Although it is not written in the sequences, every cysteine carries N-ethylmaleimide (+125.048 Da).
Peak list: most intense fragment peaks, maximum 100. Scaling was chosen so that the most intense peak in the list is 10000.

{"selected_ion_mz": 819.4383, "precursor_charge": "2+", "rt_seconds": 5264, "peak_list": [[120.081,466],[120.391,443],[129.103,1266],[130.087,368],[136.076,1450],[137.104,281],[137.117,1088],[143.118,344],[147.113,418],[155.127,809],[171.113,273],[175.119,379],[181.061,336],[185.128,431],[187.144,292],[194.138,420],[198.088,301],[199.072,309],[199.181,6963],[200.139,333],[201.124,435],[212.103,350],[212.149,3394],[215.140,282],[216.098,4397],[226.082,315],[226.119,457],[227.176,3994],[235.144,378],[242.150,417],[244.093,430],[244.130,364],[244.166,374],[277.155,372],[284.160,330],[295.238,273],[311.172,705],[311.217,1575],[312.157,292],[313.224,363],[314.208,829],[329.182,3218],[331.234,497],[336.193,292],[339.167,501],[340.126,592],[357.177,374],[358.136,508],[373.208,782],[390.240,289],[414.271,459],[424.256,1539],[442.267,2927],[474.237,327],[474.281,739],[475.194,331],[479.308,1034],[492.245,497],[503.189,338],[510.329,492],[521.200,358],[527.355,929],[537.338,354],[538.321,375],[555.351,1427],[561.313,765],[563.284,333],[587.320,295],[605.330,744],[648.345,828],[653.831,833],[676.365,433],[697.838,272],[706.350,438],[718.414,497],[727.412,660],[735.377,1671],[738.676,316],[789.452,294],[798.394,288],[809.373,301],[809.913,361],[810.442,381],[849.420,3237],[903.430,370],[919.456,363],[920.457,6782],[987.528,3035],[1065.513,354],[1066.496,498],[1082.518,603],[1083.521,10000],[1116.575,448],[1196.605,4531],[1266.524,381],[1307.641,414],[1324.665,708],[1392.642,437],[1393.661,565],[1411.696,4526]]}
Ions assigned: 155.127 [y1]; 212.149 [y2]; 311.217 [y3]; 474.281 [y4]; 561.313 [y5]; 648.345 [y6]; 735.377 [y7]; 849.420 [y8]; 920.457 [y9]; 1083.521 [y10]; 1196.605 [y11]; 1324.665 [y12]; 1411.696 [y13]; 706.350 [y13++]; 227.176 [b2]; 314.208 [b3]; 442.267 [b4]; 555.351 [b5]; 718.414 [b6]; 789.452 [b7]; 137.117 [y1-H2O]; 194.138 [y2-H2O]; 903.430 [y9-NH3]; 1065.513 [y10-H2O]; 1066.496 [y10-NH3]; 1307.641 [y12-NH3]; 653.831 [y12-H2O++]; 697.838 [y13-NH3++]; 424.256 [b4-H2O]; 537.338 [b5-H2O]; 538.321 [b5-NH3]; 199.181 [a2]; 414.271 [a4]; 527.355 [a5]; 198.088 [int SQ-H2O]; 201.124 [int IS]; 216.098 [int SQ]; 242.150 [int QL]; 277.155 [int LY]; 311.172 [int ISQ-H2O]; 329.182 [int ISQ]; 492.245 [int SQLY]; 136.076 [imm. Y]
Best match: LISQLYANSSSYVGK[Label:13C(6)15N(2)]
Conf.: 99%
Chemical formula: C67[13C]6H116N16[15N]2O24
Theoretical neutral mass: 1636.8552 Da
Precursor mass error: +4.2 ppm
Explained intensity: 74%
Cleavages seen: 13 of 14
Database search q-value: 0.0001
Precursor neutral mass: 1636.862 Da

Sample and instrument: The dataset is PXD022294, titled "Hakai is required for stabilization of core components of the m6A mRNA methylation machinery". Material from Drosophila melanogaster was analysed. The sample: strain: S2R+; material: cells; silac mix: Hakai knockdown (heavy) vs lacZ control knockdown (light), forward. The proteins were cleaved with trypsin. Data were collected with HCD fragmentation on Q Exactive Plus.